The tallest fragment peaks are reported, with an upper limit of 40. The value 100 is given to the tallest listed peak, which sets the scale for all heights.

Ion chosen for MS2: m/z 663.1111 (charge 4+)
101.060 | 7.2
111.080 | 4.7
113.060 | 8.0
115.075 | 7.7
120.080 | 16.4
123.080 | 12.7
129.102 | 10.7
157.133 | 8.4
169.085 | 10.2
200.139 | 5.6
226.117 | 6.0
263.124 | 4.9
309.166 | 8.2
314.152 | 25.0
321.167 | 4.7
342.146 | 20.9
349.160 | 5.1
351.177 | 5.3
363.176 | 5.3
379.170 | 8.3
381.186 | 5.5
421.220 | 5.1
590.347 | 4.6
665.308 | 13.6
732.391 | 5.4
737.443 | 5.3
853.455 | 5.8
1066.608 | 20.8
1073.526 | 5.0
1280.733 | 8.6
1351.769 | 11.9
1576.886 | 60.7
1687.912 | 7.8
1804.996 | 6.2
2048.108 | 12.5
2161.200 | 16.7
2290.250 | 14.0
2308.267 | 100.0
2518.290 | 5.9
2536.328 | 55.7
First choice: unknown
Observed mass: 2648.415 Da

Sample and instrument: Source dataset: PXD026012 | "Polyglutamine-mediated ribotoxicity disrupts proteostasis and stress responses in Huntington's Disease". Organisms in this study: Homo sapiens and Mus musculus. The study asks how polyglutamine-expanded huntingtin disrupts translation, leading to ribosome pausing, collisions and eIF5A depletion in Huntington's disease models. Proteomics was done on isolated polysomes, including RNase-digested polysomes, and on detergent-resistant aggregate fractions from HD mouse brain and cultured cells. Sample details: method: HCD, Orbitrap MS/MS peak list (MaxQuant). The digesting enzyme was trypsin. These are deconvoluted peaks, so an ion of higher charge, the precursor included, can appear at its 1+ m/z.